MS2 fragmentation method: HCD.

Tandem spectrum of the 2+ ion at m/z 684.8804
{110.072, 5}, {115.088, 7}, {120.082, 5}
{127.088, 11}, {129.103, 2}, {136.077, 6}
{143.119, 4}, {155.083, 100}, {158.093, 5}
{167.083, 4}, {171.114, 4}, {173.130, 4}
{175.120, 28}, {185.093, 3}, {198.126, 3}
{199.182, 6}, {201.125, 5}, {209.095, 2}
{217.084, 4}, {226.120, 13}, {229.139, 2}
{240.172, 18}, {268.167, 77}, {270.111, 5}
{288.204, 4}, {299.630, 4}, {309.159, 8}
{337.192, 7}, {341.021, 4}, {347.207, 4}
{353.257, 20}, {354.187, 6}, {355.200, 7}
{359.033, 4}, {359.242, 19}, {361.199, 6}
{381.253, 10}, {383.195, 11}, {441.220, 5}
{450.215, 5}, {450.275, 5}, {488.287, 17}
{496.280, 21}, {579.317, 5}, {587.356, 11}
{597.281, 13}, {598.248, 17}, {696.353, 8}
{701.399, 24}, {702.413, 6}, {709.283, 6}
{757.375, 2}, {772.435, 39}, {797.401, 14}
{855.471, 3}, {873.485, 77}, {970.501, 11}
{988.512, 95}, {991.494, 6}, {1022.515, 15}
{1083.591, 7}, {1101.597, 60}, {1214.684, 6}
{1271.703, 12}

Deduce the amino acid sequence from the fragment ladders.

Since the precursor at m/z 684.8804 has charge 2+, its neutral mass is 1367.746 Da.

For the y series, read from the C-terminus and start from water plus a proton (19.018):
y1 175.120: +156.102 = R
y2 288.204: +113.084 = L/I
y3 359.242: +71.038 = A
y4 488.287: +129.045 = E
y5 587.356: +99.069 = V
y6 701.399: +114.043 = N
y7 772.435: +71.036 = A
y8 873.485: +101.050 = T
y9 988.512: +115.027 = D
y10 1101.597: +113.085 = L/I
y11 1214.684: +113.087 = L/I
y12 1271.703: +57.019 = G
How far from the last y ion to MH+? 97.05 = P

b series, reading in from the N-terminus, initial value a proton (1.007):
b2 155.083: +154.076 = a gap consistent with G + P
b3 268.167: +113.084 = L/I
b4 381.253: +113.086 = L/I
b5 496.280: +115.027 = D

PGILDTANVEALR matches; calculated mass 1367.741 Da. Caveat: nothing in these steps tells L from I.

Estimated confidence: confident
Ions assigned: 127.088 = a2 | 143.119 = internal GI-CO | 155.083 = b2 | 158.093 = y1-NH3 | 171.114 = internal GI | 175.120 = y1 | 217.084 = internal DT | 240.172 = a3 | 268.167 = b3 | 288.204 = y2 | 353.257 = a4 | 359.242 = y3 | 381.253 = b4 | 488.287 = y4 | 496.280 = b5 | 579.317 = b6-H2O | 587.356 = y5 | 701.399 = y6 | 772.435 = y7 | 855.471 = y8-H2O | 873.485 = y8 | 970.501 = y9-H2O | 988.512 = y9 | 1083.591 = y10-H2O | 1101.597 = y10 | 1214.684 = y11 | 1271.703 = y12